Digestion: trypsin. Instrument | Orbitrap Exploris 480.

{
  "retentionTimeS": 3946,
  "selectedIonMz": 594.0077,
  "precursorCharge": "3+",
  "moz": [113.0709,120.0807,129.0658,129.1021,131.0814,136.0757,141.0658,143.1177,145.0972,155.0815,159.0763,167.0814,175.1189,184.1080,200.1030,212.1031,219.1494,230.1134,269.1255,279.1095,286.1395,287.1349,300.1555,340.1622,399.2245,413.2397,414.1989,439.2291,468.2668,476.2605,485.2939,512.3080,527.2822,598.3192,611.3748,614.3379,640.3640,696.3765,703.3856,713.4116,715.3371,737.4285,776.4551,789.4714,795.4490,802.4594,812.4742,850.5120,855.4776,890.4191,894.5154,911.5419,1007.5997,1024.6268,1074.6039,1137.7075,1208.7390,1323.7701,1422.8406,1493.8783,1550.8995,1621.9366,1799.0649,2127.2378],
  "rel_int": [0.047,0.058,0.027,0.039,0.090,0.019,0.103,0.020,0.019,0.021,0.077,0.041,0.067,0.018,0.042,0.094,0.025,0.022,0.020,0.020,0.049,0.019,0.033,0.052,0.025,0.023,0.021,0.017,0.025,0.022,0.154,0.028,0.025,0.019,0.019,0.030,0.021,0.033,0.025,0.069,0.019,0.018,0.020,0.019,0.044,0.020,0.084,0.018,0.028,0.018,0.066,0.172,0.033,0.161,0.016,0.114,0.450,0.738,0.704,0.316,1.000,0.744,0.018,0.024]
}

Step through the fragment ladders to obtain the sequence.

The neutral mass calculated from the precursor m/z 594.0077 and charge 3+ is 1779.001 Da.

Series: y; read from: C-terminus; start: water plus a proton (19.018):
y1 175.1189: +156.1011 = R
y ion 485.2939: +310.1750 = an unassigned stretch
y ion 614.3379: +129.0440 = E
y ion 713.4116: +99.0737 = V
y ion 812.4742: +99.0626 = V
y ion 911.5419: +99.0677 = V
y ion 1024.6268: +113.0849 = L/I
y ion 1137.7075: +113.0807 = L/I
y ion 1208.7390: +71.0315 = A
y ion 1323.7701: +115.0311 = D
y ion 1422.8406: +99.0705 = V
y ion 1493.8783: +71.0377 = A
y ion 1550.8995: +57.0212 = G
y ion 1621.9366: +71.0371 = A
How far from the last y ion to MH+? 158.07 = possibly A + S, or G + T (order not shown)

b ions read from the N-terminal end; the starting point is a proton (1.007):
b2 159.0763: +158.0690 = possibly A + S, or G + T (order not shown)
b3 230.1134: +71.0371 = A
b4 287.1349: +57.0215 = G

Reading, N- to C-terminus: {158.0690}AGAVDALLVVVE{310.1750}R (unresolved stretches are given as masses). I and L are not distinguished.

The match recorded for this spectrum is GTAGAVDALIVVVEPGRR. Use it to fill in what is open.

158.0690: GT, 158.069 by calculation
310.1750: PGR, 310.175 by calculation
Its calculated mass is 1779.000 Da, and the precursor gives 1779.001.

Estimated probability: 99%
Fragment matches: 1550.8995 = y15 | 1621.9366 = y16 | 1323.7701 = y12 | 1422.8406 = y13 | 1208.7390 = y11 | 1493.8783 = y14 | 911.5419 = y8 | 1024.6268 = y9 | 485.2939 = y4 | 1137.7075 = y10 | 141.0658 = b2-H2O | 212.1031 = b3-H2O | 131.0814 = a2 | 812.4742 = y7 | 159.0763 = b2 | 713.4116 = y6 | 175.1189 = y1 | 894.5154 = y8-NH3 | 340.1622 = b5-H2O | 286.1395 = int. AVD | 795.4490 = y7-NH3 | 200.1030 = int. AGA | 696.3765 = y6-NH3 | 300.1555 = int. DAL | 1007.5997 = y9-NH3 | 614.3379 = y5 | 129.0658 = int. AG | 399.2245 = int. VDAL | 468.2668 = y4-NH3 | 413.2397 = int. DALI | 230.1134 = b3 | 155.0815 = int. PG | 269.1255 = b4-H2O | 802.4594 = y16-H2O 2+ | 287.1349 = b4 | 439.2291 = b6-H2O